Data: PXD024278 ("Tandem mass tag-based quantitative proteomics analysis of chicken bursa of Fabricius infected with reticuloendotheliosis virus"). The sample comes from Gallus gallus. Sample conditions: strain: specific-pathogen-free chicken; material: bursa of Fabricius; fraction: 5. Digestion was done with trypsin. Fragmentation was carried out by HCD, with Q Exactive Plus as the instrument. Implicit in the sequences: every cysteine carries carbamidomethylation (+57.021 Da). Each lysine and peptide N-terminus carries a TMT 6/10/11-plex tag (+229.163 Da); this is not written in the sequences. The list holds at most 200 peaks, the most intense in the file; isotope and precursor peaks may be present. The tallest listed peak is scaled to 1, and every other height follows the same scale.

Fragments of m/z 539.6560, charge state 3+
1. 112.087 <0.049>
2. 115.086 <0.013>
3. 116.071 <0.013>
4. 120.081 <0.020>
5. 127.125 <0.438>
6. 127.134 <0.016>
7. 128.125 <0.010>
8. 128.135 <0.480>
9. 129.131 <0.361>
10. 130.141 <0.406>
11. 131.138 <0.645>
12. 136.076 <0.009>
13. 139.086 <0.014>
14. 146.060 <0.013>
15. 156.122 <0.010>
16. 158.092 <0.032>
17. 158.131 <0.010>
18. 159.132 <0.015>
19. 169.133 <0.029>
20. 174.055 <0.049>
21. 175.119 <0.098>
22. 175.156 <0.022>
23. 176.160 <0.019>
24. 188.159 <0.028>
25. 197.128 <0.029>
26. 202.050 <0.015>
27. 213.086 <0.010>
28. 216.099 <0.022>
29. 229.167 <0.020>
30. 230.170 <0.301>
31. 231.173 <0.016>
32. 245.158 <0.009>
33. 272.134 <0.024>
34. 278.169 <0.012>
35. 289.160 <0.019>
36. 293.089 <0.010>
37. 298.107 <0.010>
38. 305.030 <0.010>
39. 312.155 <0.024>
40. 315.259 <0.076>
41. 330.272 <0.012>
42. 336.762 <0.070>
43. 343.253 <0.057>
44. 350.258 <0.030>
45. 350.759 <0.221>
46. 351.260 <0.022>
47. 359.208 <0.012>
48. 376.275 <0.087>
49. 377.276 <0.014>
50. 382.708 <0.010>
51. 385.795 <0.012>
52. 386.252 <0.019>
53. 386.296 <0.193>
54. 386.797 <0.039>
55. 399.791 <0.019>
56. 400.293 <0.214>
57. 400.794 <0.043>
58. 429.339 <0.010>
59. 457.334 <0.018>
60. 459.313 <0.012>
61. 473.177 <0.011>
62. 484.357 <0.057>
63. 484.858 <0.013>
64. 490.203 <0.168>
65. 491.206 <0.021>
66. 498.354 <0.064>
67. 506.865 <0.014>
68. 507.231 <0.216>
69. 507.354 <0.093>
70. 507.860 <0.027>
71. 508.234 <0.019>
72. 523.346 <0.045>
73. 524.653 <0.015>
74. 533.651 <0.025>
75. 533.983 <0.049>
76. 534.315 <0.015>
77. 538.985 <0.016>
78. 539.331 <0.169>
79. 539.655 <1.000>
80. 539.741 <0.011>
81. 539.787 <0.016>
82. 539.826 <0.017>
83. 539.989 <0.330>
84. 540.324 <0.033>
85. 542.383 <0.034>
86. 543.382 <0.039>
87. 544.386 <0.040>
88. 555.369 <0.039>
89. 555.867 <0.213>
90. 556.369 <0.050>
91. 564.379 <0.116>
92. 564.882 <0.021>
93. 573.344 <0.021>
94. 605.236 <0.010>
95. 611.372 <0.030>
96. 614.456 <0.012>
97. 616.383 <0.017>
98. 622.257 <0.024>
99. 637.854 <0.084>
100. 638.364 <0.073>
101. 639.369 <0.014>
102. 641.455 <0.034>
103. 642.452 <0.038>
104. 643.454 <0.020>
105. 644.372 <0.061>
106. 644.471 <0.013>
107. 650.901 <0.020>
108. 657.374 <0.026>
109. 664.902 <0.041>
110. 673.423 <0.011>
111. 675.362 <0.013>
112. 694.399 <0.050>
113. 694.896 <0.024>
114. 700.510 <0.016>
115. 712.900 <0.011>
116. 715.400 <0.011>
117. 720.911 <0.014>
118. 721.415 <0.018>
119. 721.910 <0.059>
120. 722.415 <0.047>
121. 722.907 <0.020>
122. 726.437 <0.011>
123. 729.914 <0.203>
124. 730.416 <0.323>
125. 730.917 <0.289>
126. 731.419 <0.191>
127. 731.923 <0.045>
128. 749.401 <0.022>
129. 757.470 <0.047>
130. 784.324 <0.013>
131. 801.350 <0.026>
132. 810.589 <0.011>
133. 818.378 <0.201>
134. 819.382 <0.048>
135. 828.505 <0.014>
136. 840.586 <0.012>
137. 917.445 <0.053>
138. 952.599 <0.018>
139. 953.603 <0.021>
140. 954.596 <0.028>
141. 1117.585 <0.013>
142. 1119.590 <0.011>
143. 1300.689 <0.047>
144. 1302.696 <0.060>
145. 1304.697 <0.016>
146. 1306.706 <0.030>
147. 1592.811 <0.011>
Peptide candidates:
1. IKVPVDW(diox)NR	90%
Formula: C68[13C]8H123N17[15N]2O19 | Calculated mass: 1615.9452 Da | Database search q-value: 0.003 | Protein: Lymphocyte cytosolic protein 1 (LCP1, A0A8V0XLM7) | Species: Gallus gallus | Precursor neutral mass: 1615.946 Da | Residues the ladder does not order: P4-V5
Matched peaks:
175.119: y1
289.160: y2
507.231: y3
622.257: y4
818.378: y6
917.445: y7
637.854: y8²⁺
343.253: b1
700.510: b2
350.759: b2²⁺
400.293: b3²⁺
498.354: b5²⁺
555.867: b6²⁺
664.902: b7²⁺
158.092: y1-NH3
272.134: y2-NH3
490.203: y3-NH3
605.236: y4-NH3
801.350: y6-NH3
315.259: a1
533.651: p-H2O³⁺
533.983: p-NH3³⁺
539.655: p³⁺
312.155: internal-PVD
112.087: imm. R-NH3
230.170: cleaved tag
127.125: tag reporter
127.134: tag reporter
128.125: tag reporter
128.135: tag reporter
129.131: tag reporter
130.141: tag reporter
131.138: tag reporter
231.173: cleaved tag+i
351.260: b2²⁺+i
400.794: b3²⁺+i
491.206: y3-NH3+i
508.234: y3+i
534.315: p-NH3³⁺+i
556.369: b6²⁺+i
819.382: y6+i